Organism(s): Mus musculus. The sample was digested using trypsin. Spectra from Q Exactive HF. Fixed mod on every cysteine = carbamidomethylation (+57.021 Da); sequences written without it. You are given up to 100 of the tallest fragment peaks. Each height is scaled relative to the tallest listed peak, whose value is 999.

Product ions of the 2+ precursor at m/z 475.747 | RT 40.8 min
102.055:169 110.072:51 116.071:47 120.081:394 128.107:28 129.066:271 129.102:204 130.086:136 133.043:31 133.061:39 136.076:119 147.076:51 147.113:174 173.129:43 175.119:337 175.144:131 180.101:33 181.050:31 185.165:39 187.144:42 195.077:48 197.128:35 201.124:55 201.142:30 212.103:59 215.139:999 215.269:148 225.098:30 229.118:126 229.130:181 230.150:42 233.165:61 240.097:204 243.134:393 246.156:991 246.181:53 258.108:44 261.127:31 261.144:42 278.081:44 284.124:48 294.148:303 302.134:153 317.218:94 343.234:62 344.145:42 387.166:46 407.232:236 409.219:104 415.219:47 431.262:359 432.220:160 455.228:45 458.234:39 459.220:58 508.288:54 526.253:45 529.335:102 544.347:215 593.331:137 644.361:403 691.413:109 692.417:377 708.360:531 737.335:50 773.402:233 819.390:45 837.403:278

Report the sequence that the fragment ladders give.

The precursor, m/z 475.747 with charge state 2+, has neutral mass 949.479 Da.

y ladder from the C-terminus, baseline water + proton = 19.018:
y1 147.113: +128.095 = K
y2 294.148: +147.035 = M(+15.99)
y3 407.232: +113.084 = L/I
y? 593.331: +186.099 = perhaps W, or S + V (order unknown)
y? 708.360: +115.029 = D
y? 837.403: +129.043 = E
Delta mass, final y ion to intact peptide (MH+): 113.08 = L/I

Partial sequence: LED{186.099}LM[Oxidation]K. I and L are not distinguished.

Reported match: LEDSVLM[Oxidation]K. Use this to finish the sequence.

- SV: calculated 186.100, observed 186.099
Whole peptide: calculated 949.479 Da, measured 949.479.

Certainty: confident
Assignments:
ion	m/z
immonium E	102.055
y1-H2O	129.102
y1-NH3	130.086
y1	147.113
a2	215.139
y2-CH4SO	230.150
b2	243.134
int DSV-H2O	284.124
y2	294.148
int DSV	302.134
y3-CH4SO	343.234
y3	407.232
int DSVL	415.219
b5-H2O	526.253
y5-CH4SO	529.335
y5	593.331
y6-CH4SO	644.361
y6	708.360
y7-CH4SO	773.402
y7-H2O	819.390
y7	837.403